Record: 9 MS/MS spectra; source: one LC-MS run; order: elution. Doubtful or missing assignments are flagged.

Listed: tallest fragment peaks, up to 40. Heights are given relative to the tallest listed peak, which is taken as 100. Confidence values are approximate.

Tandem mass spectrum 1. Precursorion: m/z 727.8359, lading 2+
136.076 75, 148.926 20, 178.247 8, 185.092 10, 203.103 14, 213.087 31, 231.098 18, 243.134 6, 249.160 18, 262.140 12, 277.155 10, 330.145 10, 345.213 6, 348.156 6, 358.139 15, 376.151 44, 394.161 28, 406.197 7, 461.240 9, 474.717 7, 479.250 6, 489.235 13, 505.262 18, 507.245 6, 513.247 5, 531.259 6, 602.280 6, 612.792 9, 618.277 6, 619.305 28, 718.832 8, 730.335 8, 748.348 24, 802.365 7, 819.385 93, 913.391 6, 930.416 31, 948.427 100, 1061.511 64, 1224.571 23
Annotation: 948.427 [y_8], 819.385 [y_7], 136.076 [immonium Y], 1061.511 [y_9], 376.151 [b_3-H2O], 213.087 [b_2-H2O], 930.416 [y_8-H2O], 619.305 [y_5], 394.161 [b_3], 748.348 [y_6], 1224.571 [y_10], 231.098 [b_2], 505.262 [y_4], 249.160 [int(YL-CO)], 203.103 [a_2], 489.235 [b_4-H2O], 262.140 [y_2], 277.155 [int(YL)], 612.792 [y_10^2], 730.335 [y_6-H2O], 718.832 [precursor-H2O^2], 802.365 [y_7-NH3], 474.717 [y_8^2], 406.197 [int(YLE)], 531.259 [y_9^2], 243.134 [int(LE)], 618.277 [b_5-H2O], 507.245 [b_4], 479.250 [a_4], 602.280 [y_5-NH3]
Rank 1: ETYLEAENGK(+58.01)DK
Reliability: moderate
Other contenders: n/a
Measured neutral mass: 1453.657 Da

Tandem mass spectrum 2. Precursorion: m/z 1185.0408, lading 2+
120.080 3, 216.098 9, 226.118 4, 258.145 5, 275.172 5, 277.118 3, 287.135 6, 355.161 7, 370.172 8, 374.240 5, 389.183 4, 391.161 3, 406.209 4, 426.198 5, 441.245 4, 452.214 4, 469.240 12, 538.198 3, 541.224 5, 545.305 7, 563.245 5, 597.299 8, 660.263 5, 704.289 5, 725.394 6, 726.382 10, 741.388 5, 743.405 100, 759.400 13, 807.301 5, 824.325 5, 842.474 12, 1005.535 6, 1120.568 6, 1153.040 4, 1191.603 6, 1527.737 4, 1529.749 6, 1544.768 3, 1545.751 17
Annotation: nothing assigned
Rank 1: not identified
Measured neutral mass: 2368.067 Da

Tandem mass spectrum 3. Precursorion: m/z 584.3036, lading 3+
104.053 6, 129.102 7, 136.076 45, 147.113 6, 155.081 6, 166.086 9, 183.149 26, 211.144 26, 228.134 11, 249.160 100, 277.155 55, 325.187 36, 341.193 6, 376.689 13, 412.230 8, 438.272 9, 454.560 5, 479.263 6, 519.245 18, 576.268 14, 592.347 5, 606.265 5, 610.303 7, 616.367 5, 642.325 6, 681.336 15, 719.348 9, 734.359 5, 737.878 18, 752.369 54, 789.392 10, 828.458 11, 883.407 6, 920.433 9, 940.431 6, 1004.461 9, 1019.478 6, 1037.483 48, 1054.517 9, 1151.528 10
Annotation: 249.160 [a_2], 277.155 [b_2], 752.369 [y_6], 1037.483 [y_9], 136.076 [immonium Y], 325.187 [int(PIN)], 183.149 [int(LP-CO)], 211.144 [int(LP)], 737.878 [y_13^2], 519.245 [y_9^2], 681.336 [y_12^2], 576.268 [y_10^2], 376.689 [y_6^2], 228.134 [int(IN)], 1151.528 [y_10], 438.272 [int(LPIN)], 412.230 [y_3], 610.303 [int(PINPGM)], 129.102 [y_1-H2O], 104.053 [immonium M], 341.193 [y_2], 479.263 [int(PINPG)], 940.431 [y_8], 883.407 [y_7], 1019.478 [y_9-H2O], 147.113 [y_1], 155.081 [int(PG)], 734.359 [y_6-H2O], 606.265 [int(PQDAH(+57.02))], 454.560 [y_12^3]
Rank 1: YILPINPGMPQDAH(+57.02)K
Reliability: strong
Other contenders: n/a
Mass error: +1.0 ppm; Share of listed intensity explained: 88%; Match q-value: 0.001; Measured neutral mass: 1749.889 Da

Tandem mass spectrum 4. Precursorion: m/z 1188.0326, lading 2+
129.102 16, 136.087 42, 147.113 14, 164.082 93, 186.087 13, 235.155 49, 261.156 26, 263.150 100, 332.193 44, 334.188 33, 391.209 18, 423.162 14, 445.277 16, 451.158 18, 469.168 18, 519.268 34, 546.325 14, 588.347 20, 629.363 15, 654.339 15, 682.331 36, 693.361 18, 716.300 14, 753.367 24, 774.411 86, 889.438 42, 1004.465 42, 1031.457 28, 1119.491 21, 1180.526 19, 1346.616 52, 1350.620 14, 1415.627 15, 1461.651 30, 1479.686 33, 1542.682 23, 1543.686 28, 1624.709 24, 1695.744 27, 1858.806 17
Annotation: 332.193 [y_3], 1543.686 [y_14 M+1], 261.156 [y_2], 1542.682 [y_14], 469.168 [b_6-NH3], 693.361 [y_6], 129.102 [y_1-H2O], 445.277 [y_4], 629.363 [y_6-CH4SO], 1350.620 [y_12-CH4SO], 716.300 [b_8-H2O], 147.113 [y_1], 546.325 [y_5], 186.087 [b_2]
Rank 1: NAN(+0.98)GGAFTVGASYQNNDM(+15.99)TIANK
Reliability: strong
Other contenders: n/a
Mass error: +0.5 ppm; Share of listed intensity explained: 23%; Measured neutral mass: 2374.051 Da

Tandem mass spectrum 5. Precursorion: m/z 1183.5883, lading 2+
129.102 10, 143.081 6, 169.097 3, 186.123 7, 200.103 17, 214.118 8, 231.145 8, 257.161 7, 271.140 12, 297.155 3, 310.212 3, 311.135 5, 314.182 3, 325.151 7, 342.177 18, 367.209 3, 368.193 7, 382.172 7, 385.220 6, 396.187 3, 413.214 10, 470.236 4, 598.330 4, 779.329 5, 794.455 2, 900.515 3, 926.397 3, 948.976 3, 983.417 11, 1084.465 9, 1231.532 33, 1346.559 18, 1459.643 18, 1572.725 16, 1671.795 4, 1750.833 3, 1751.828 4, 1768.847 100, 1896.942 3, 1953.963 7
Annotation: 1768.847 [y_15], 1231.532 [y_10], 1459.643 [y_12], 342.177 [b_4], 1346.559 [y_11], 200.103 [int(AQ)], 1572.725 [y_13], 271.140 [int(AAQ)], 983.417 [y_8], 413.214 [b_5], 1084.465 [y_9], 214.118 [b_3], 257.161 [int(AGK)], 186.123 [a_3], 1953.963 [y_17], 325.151 [b_4-NH3], 143.081 [b_2], 385.220 [a_5], 779.329 [y_6], 470.236 [b_6], 598.330 [b_7], 1671.795 [y_14], 1751.828 [y_15-NH3], 310.212 [int(PVL)], 396.187 [b_5-NH3], 314.182 [a_4], 926.397 [y_7], 1750.833 [y_15-H2O], 948.976 [y_16^2], 1896.942 [y_16], 794.455 [b_9]
Rank 1: AAAQAGKPVLLDFTGFGC(+71.04)VNC(+57.02)R
Reliability: moderate
Other contenders: n/a
Measured neutral mass: 2365.162 Da

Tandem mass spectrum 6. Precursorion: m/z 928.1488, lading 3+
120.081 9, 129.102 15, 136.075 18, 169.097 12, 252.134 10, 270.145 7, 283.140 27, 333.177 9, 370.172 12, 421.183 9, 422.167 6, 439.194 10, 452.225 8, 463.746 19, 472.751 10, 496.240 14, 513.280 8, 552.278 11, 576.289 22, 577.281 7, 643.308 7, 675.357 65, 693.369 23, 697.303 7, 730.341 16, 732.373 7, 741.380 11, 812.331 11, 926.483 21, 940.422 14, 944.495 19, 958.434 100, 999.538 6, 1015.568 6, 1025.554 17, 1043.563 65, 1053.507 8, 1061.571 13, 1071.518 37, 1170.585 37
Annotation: nothing assigned
Rank 1: none found
Measured neutral mass: 2781.425 Da

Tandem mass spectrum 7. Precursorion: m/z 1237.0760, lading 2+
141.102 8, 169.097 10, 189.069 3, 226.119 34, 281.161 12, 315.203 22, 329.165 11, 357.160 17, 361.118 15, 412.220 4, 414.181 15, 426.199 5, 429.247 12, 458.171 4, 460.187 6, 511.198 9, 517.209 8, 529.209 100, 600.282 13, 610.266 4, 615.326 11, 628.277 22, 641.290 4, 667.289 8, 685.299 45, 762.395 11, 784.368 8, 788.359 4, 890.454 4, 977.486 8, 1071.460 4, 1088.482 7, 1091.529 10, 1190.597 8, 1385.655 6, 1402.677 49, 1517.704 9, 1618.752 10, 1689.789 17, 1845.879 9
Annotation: 529.209 [b_6], 1402.677 [y_12], 685.299 [b_8], 226.119 [b_3], 315.203 [y_3], 628.277 [b_7], 357.160 [b_4], 1689.789 [y_15], 361.118 [int(GMGD)], 414.181 [b_5], 600.282 [a_7], 429.247 [y_4], 329.165 [a_4], 762.395 [y_6], 615.326 [y_5], 1618.752 [y_14], 169.097 [b_2], 1091.529 [y_9], 511.198 [b_6-H2O], 1845.879 [y_17], 1517.704 [y_13], 1190.597 [y_10], 667.289 [b_8-H2O], 784.368 [b_9], 141.102 [a_2], 977.486 [y_8], 1385.655 [y_12-NH3], 426.199 [int(PDVN)], 610.266 [b_7-H2O], 890.454 [y_7], 641.290 [int(PDVNSQ)], 412.220 [y_4-NH3], 189.069 [int(GM)]
Rank 1: (+26.02)-AAGMGDVGVATDPDVNSQFWNPAK
Reliability: strong
Other contenders: n/a
Mass error: -0.2 ppm; Share of listed intensity explained: 92%; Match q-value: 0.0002; Measured neutral mass: 2472.137 Da

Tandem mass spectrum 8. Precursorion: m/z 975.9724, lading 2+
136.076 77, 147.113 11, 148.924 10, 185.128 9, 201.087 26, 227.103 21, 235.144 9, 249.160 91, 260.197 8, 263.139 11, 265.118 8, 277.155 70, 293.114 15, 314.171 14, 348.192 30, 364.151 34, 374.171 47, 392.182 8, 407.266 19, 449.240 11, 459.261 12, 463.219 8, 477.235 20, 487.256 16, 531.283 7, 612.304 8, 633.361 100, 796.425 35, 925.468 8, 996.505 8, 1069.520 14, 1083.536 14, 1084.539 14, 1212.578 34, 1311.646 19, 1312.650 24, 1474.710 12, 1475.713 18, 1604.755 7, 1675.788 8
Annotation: nothing assigned
Rank 1: no reliable match
Measured neutral mass: 1949.930 Da

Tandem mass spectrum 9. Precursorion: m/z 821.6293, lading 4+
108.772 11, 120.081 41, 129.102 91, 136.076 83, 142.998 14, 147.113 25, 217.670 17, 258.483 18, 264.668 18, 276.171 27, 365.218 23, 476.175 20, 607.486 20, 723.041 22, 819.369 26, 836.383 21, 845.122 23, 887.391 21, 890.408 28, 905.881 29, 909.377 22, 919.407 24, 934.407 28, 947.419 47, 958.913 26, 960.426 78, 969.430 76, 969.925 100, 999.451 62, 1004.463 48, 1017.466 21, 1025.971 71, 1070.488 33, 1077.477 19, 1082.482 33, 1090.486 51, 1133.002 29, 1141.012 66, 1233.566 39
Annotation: 969.925 [b_16^2 M+1], 129.102 [y_1-H2O], 136.076 [immonium Y], 960.426 [b_16-H2O^2], 969.430 [b_16^2], 1025.971 [b_17^2], 1141.012 [y_19^2], 999.451 [y_8], 1090.486 [y_18^2], 120.081 [immonium F], 1233.566 [y_10], 1070.488 [y_9], 890.408 [b_7], 276.171 [b_2], 819.369 [y_7-NH3], 147.113 [y_1], 365.218 [y_3], 1017.466 [b_17-NH3^2], 836.383 [y_7]
Rank 1: FKEQDQNLTEIAYFATIYAYQNNDFAK with a potassium ion in place of a proton (+37.956 Da); the site is not settled
Reliability: weak
Other contenders: n/a
Measured neutral mass: 3282.488 Da

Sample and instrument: The sample material stems from Prevotella intermedia ATCC 25611 = DSM 20706. Sample conditions: strain: ATCC 25611. The digest was prepared with trypsin. Note that the instrument was Orbitrap Fusion Lumos.